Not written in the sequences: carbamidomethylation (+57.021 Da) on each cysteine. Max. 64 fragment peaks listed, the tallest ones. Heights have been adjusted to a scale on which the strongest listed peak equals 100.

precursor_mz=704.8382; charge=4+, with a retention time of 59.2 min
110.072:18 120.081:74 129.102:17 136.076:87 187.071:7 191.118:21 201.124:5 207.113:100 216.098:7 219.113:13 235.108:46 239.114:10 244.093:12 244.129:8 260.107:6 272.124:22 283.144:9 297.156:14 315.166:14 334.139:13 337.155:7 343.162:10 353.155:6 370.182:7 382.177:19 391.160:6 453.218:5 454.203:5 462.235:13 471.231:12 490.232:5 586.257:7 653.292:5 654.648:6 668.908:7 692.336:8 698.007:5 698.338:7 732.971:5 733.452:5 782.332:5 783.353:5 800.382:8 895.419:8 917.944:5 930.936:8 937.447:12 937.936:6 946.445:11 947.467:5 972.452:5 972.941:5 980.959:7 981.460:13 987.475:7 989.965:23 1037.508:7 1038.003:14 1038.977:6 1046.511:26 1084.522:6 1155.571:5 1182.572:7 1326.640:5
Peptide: AYFADGVLSGEELHELFHTIDTHNT
Reliability: toss-up, 60%
Neutral mass: 2815.324 Da
Assigned peaks: 110.072 = imm(H), 120.081 = imm(F), 136.076 = imm(Y), 187.071 = int. AD, 191.118 = int. FA-28, 201.124 = int. LS, 207.113 = a2, 216.098 = y2-18, 219.113 = int. FA, 235.108 = b2, 239.114 = int. HT, 244.093 = int. ADG, 272.124 = int. DGV, 334.139 = int. FAD, 343.162 = int. ADGV, 353.155 = y3-18, 382.177 = b3, 391.160 = int. FADG, 453.218 = b4, 454.203 = y4-18, 698.338 = y18^3+, 783.353 = y7-18, 930.936 = b17-18^2+, 937.936 = y16-18^2+, 981.460 = b10, 1038.003 = y18-18^2+, 1182.572 = y21^2+

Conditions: The sample is from Homo sapiens. Fragmentation was carried out by HCD.